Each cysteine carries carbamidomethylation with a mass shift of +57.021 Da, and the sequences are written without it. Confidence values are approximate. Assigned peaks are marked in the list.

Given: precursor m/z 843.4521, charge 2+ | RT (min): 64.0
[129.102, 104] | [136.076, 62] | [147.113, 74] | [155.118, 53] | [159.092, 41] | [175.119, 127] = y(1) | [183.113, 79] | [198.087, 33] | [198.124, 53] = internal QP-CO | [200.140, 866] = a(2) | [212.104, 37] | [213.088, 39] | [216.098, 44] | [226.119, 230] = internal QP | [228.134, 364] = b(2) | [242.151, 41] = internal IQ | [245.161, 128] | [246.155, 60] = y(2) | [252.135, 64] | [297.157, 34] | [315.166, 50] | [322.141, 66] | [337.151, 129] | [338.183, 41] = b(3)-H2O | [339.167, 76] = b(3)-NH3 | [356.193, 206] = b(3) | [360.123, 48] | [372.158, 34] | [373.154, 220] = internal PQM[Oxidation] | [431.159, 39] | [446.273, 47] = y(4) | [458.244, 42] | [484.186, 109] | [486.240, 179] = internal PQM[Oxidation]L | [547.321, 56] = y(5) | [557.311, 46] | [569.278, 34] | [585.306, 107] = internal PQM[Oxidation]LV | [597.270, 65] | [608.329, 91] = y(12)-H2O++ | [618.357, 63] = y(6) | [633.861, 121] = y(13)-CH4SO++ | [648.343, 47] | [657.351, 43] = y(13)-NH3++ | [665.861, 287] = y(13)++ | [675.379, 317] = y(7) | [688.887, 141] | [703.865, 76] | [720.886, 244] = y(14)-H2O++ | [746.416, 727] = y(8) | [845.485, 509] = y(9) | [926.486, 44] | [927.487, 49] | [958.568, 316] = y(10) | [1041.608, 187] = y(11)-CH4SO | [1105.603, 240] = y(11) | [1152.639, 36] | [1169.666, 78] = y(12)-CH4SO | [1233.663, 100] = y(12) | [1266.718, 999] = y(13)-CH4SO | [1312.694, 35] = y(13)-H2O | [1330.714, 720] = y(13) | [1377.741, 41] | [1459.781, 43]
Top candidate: NIQPQM[Oxidation]LVAGATSIAR 99%
Chemical formula: C71H124N22O23S
Calculated mass: 1684.8930 Da
Error: -2.0 ppm
Explained intensity: 80%
Source protein: Vinculin (VCL, P18206)
Protein positions: 743-758
Taxon: Homo sapiens
Observed mass: 1684.890 Da

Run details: Taxon: Homo sapiens. Sample details: clinical group: histologically normal; time: fetal; material: gut; extract: basic reversed-phase peptide fractionation; method: basic reversed-phase fractionation, LTQ Orbitrap Elite; fraction: 14. MS/MS fragmentation: HCD.